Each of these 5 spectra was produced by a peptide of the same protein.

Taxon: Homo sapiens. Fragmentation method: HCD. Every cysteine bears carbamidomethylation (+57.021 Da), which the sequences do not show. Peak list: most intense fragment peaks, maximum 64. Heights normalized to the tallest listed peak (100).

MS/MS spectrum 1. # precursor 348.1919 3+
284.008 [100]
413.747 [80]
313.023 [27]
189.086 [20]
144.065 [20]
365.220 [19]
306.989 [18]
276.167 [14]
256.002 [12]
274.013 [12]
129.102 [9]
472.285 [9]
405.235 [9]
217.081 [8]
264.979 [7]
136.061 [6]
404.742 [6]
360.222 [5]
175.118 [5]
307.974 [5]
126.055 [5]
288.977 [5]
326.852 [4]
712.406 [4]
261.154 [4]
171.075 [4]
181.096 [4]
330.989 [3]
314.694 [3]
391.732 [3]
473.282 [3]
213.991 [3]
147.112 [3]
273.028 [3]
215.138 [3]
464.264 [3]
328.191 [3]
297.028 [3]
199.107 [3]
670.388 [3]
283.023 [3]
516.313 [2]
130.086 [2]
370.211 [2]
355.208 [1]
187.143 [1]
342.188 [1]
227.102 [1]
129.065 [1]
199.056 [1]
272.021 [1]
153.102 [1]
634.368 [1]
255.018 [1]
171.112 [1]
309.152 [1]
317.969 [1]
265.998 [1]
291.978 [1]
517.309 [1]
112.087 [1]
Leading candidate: DTPTRPVTR [high, 99%]
Annotation:
284.008 [100] "unknown"
413.747 [80] "y7(2+)"
313.023 [27] "unknown"
189.086 [20] "a2"
144.065 [20] "unknown"
365.220 [19] "y6(2+)"
306.989 [18] "unknown"
276.167 [14] "y2"
256.002 [12] "unknown"
274.013 [12] "unknown"
129.102 [9] "unknown"
472.285 [9] "y4"
405.235 [9] "y7-NH3(2+)"
217.081 [8] "b2"
264.979 [7] "unknown"
136.061 [6] "unknown"
404.742 [6] "y7-H2O(2+)"
360.222 [5] "unknown"
175.118 [5] "y1"
307.974 [5] "unknown"
126.055 [5] "unknown"
288.977 [5] "unknown"
326.852 [4] "unknown"
712.406 [4] "y6-NH3"
261.154 [4] "unknown"
171.075 [4] "unknown"
181.096 [4] "unknown"
330.989 [3] "unknown"
314.694 [3] "y5(2+)"
391.732 [3] "unknown"
473.282 [3] "unknown"
213.991 [3] "unknown"
147.112 [3] "unknown"
273.028 [3] "unknown"
215.138 [3] "unknown"
464.264 [3] "y8(2+)"
328.191 [3] "unknown"
297.028 [3] "unknown"
199.107 [3] "unknown"
670.388 [3] "unknown"
283.023 [3] "unknown"
516.313 [2] "unknown"
130.086 [2] "unknown"
370.211 [2] "unknown"
355.208 [1] "internal PTR"
187.143 [1] "unknown"
342.188 [1] "precursor-H2O(3+)"
227.102 [1] "unknown"
129.065 [1] "unknown"
199.056 [1] "unknown"
272.021 [1] "unknown"
153.102 [1] "unknown"
634.368 [1] "unknown"
255.018 [1] "unknown"
171.112 [1] "unknown"
309.152 [1] "unknown"
317.969 [1] "unknown"
265.998 [1] "unknown"
291.978 [1] "unknown"
517.309 [1] "unknown"
112.087 [1] "immonium R-NH3"

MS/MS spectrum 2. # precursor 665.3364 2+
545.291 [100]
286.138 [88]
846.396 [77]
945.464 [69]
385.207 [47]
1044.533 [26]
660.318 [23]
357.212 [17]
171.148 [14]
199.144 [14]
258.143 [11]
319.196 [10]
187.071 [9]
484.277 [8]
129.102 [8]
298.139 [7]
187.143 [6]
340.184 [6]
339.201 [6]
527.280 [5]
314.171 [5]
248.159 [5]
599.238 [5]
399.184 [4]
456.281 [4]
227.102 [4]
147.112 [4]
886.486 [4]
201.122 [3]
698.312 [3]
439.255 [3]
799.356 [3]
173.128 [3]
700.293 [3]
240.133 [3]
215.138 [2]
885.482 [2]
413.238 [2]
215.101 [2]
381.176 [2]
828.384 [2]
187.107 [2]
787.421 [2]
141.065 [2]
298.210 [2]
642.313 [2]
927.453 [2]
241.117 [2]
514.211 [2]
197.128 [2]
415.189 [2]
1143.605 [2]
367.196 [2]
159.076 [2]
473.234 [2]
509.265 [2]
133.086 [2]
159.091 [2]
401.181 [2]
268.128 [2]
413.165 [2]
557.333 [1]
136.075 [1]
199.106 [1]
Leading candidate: ADVVVWDPEATK [high, 99%]
Annotation:
545.291 [100] "y5"
286.138 [88] "b3"
846.396 [77] "y7"
945.464 [69] "y8"
385.207 [47] "b4"
1044.533 [26] "y9"
660.318 [23] "y6"
357.212 [17] "a4"
171.148 [14] "internal VV-CO"
199.144 [14] "internal VV"
258.143 [11] "a3"
319.196 [10] "y3"
187.071 [9] "b2"
484.277 [8] "b5"
129.102 [8] "y1-H2O"
298.139 [7] "internal PEA"
187.143 [6] "unknown"
340.184 [6] "unknown"
339.201 [6] "unknown"
527.280 [5] "y5-H2O"
314.171 [5] "internal DVV"
248.159 [5] "y2"
599.238 [5] "unknown"
399.184 [4] "internal PEAT"
456.281 [4] "a5"
227.102 [4] "internal PE"
147.112 [4] "y1"
886.486 [4] "unknown"
201.122 [3] "unknown"
698.312 [3] "unknown"
439.255 [3] "unknown"
799.356 [3] "unknown"
173.128 [3] "unknown"
700.293 [3] "unknown"
240.133 [3] "unknown"
215.138 [2] "unknown"
885.482 [2] "unknown"
413.238 [2] "internal DVVV"
215.101 [2] "internal DV"
381.176 [2] "unknown"
828.384 [2] "y7-H2O"
187.107 [2] "internal DV-CO"
787.421 [2] "unknown"
141.065 [2] "unknown"
298.210 [2] "internal VVV"
642.313 [2] "y6-H2O"
927.453 [2] "y8-H2O"
241.117 [2] "unknown"
514.211 [2] "unknown"
197.128 [2] "unknown"
415.189 [2] "y7-NH3(2+)"
1143.605 [2] "y10"
367.196 [2] "b4-H2O"
159.076 [2] "a2"
473.234 [2] "y8(2+)"
509.265 [2] "unknown"
133.086 [2] "unknown"
159.091 [2] "immonium W"
401.181 [2] "internal VWD"
268.128 [2] "b3-H2O"
413.165 [2] "internal DPEA"
557.333 [1] "unknown"
136.075 [1] "unknown"
199.106 [1] "internal PE-CO"

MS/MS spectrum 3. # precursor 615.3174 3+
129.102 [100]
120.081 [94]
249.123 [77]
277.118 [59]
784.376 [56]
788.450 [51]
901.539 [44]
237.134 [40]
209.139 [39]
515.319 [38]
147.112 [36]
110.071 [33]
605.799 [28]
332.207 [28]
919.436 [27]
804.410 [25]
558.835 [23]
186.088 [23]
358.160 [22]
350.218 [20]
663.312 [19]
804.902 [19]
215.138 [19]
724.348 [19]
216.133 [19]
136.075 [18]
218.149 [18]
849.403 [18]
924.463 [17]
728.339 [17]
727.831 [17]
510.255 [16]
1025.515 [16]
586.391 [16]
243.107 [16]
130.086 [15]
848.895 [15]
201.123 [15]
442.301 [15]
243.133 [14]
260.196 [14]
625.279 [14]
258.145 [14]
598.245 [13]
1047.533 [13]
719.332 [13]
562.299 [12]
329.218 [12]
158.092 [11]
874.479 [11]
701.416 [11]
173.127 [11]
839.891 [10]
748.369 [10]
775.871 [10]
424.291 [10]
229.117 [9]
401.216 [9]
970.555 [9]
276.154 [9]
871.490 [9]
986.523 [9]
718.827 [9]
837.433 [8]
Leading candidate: HVLPDKETSLVDAYEK [high, 99%]
Annotation:
129.102 [100] "y1-H2O"
120.081 [94] "unknown"
249.123 [77] "unknown"
277.118 [59] "unknown"
784.376 [56] "unknown"
788.450 [51] "unknown"
901.539 [44] "unknown"
237.134 [40] "b2"
209.139 [39] "a2"
515.319 [38] "unknown"
147.112 [36] "y1"
110.071 [33] "immonium H"
605.799 [28] "unknown"
332.207 [28] "b3-H2O"
919.436 [27] "unknown"
804.410 [25] "y14(2+)"
558.835 [23] "unknown"
186.088 [23] "unknown"
358.160 [22] "unknown"
350.218 [20] "b3"
663.312 [19] "unknown"
804.902 [19] "unknown"
215.138 [19] "unknown"
724.348 [19] "y6"
216.133 [19] "unknown"
136.075 [18] "immonium Y"
218.149 [18] "unknown"
849.403 [18] "unknown"
924.463 [17] "y8"
728.339 [17] "unknown"
727.831 [17] "unknown"
510.255 [16] "y4"
1025.515 [16] "y9"
586.391 [16] "unknown"
243.107 [16] "unknown"
130.086 [15] "y1-NH3"
848.895 [15] "unknown"
201.123 [15] "unknown"
442.301 [15] "unknown"
243.133 [14] "unknown"
260.196 [14] "unknown"
625.279 [14] "y5"
258.145 [14] "y2-H2O"
598.245 [13] "unknown"
1047.533 [13] "unknown"
719.332 [13] "unknown"
562.299 [12] "b5"
329.218 [12] "unknown"
158.092 [11] "unknown"
874.479 [11] "unknown"
701.416 [11] "unknown"
173.127 [11] "unknown"
839.891 [10] "unknown"
748.369 [10] "unknown"
775.871 [10] "unknown"
424.291 [10] "unknown"
229.117 [9] "unknown"
401.216 [9] "b7-H2O(2+)"
970.555 [9] "unknown"
276.154 [9] "y2"
871.490 [9] "unknown"
986.523 [9] "unknown"
718.827 [9] "unknown"
837.433 [8] "y7"

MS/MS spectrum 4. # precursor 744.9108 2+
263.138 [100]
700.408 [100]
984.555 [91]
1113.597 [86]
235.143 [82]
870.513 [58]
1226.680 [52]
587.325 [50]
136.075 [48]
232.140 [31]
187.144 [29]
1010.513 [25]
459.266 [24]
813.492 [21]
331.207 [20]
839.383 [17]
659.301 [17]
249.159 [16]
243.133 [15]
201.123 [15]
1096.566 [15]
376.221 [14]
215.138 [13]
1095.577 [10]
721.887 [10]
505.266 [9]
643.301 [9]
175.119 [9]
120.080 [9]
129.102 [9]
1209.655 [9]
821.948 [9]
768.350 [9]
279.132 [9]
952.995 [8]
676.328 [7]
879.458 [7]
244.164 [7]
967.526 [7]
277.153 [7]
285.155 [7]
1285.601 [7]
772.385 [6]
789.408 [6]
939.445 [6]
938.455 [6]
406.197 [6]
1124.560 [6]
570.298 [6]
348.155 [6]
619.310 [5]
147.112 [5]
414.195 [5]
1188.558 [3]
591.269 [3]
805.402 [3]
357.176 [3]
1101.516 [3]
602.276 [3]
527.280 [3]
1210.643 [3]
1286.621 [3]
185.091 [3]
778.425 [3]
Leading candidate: VYIENGIIQQVGR [high, 99%]
Annotation:
263.138 [100] "b2"
700.408 [100] "y6"
984.555 [91] "y9"
1113.597 [86] "y10"
235.143 [82] "a2"
870.513 [58] "y8"
1226.680 [52] "y11"
587.325 [50] "y5"
136.075 [48] "immonium Y"
232.140 [31] "y2"
187.144 [29] "unknown"
1010.513 [25] "unknown"
459.266 [24] "y4"
813.492 [21] "y7"
331.207 [20] "y3"
839.383 [17] "unknown"
659.301 [17] "b6-NH3"
249.159 [16] "internal YI-CO"
243.133 [15] "internal IE"
201.123 [15] "unknown"
1096.566 [15] "y10-NH3"
376.221 [14] "b3"
215.138 [13] "internal IE-CO"
1095.577 [10] "y10-H2O"
721.887 [10] "unknown"
505.266 [9] "b4"
643.301 [9] "unknown"
175.119 [9] "y1"
120.080 [9] "unknown"
129.102 [9] "unknown"
1209.655 [9] "y11-NH3"
821.948 [9] "unknown"
768.350 [9] "unknown"
279.132 [9] "unknown"
952.995 [8] "unknown"
676.328 [7] "b6"
879.458 [7] "unknown"
244.164 [7] "unknown"
967.526 [7] "y9-NH3"
277.153 [7] "internal YI"
285.155 [7] "internal NGI"
1285.601 [7] "unknown"
772.385 [6] "b7-NH3"
789.408 [6] "b7"
939.445 [6] "unknown"
938.455 [6] "unknown"
406.197 [6] "internal YIE"
1124.560 [6] "unknown"
570.298 [6] "y5-NH3"
348.155 [6] "unknown"
619.310 [5] "b5"
147.112 [5] "unknown"
414.195 [5] "internal IENG"
1188.558 [3] "unknown"
591.269 [3] "unknown"
805.402 [3] "unknown"
357.176 [3] "internal IEN"
1101.516 [3] "unknown"
602.276 [3] "b5-NH3"
527.280 [3] "unknown"
1210.643 [3] "unknown"
1286.621 [3] "unknown"
185.091 [3] "unknown"
778.425 [3] "unknown"

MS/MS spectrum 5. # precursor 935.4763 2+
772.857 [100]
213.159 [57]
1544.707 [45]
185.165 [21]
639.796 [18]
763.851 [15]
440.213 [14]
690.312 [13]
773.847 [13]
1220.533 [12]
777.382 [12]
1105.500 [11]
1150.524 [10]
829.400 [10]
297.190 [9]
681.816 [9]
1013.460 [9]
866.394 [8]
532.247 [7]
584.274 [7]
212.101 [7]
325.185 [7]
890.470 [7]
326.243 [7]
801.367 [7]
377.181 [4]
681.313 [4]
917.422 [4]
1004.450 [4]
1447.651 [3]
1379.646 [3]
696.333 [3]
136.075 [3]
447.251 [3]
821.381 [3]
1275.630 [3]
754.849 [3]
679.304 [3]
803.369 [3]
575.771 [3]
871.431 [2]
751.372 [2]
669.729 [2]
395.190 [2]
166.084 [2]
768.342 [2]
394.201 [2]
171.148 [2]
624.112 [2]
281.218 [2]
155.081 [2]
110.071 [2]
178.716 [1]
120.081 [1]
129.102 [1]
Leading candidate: LVIPGGIDTSTHFHQTF [high, 99%]
Annotation:
772.857 [100] "y14(2+)"
213.159 [57] "b2"
1544.707 [45] "y14"
185.165 [21] "a2"
639.796 [18] "unknown"
763.851 [15] "y14-H2O(2+)"
440.213 [14] "internal PGGID"
690.312 [13] "unknown"
773.847 [13] "unknown"
1220.533 [12] "y10"
777.382 [12] "unknown"
1105.500 [11] "y9"
1150.524 [10] "unknown"
829.400 [10] "y15(2+)"
297.190 [9] "unknown"
681.816 [9] "unknown"
1013.460 [9] "unknown"
866.394 [8] "unknown"
532.247 [7] "y4"
584.274 [7] "unknown"
212.101 [7] "internal PGG"
325.185 [7] "internal IPGG"
890.470 [7] "unknown"
326.243 [7] "b3"
801.367 [7] "unknown"
377.181 [4] "y3-H2O"
681.313 [4] "unknown"
917.422 [4] "y7"
1004.450 [4] "y8"
1447.651 [3] "y13"
1379.646 [3] "unknown"
696.333 [3] "unknown"
136.075 [3] "unknown"
447.251 [3] "unknown"
821.381 [3] "unknown"
1275.630 [3] "unknown"
754.849 [3] "unknown"
679.304 [3] "unknown"
803.369 [3] "unknown"
575.771 [3] "unknown"
871.431 [2] "unknown"
751.372 [2] "unknown"
669.729 [2] "unknown"
395.190 [2] "y3"
166.084 [2] "y1"
768.342 [2] "unknown"
394.201 [2] "unknown"
171.148 [2] "unknown"
624.112 [2] "unknown"
281.218 [2] "unknown"
155.081 [2] "internal PG"
110.071 [2] "immonium H"
178.716 [1] "unknown"
120.081 [1] "immonium F"
129.102 [1] "unknown"

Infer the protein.
Dihydropyrimidinase-related protein 5 (DPYSL5, Q9BPU6).

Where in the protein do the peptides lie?
VYIENGIIQQVGR (28-40), LVIPGGIDTSTHFHQTF (57-73), HVLPDKETSLVDAYEK (100-115), ADVVVWDPEATK (400-411), DTPTRPVTR (513-521).

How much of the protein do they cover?
In residues: 67 of 564, or 12%.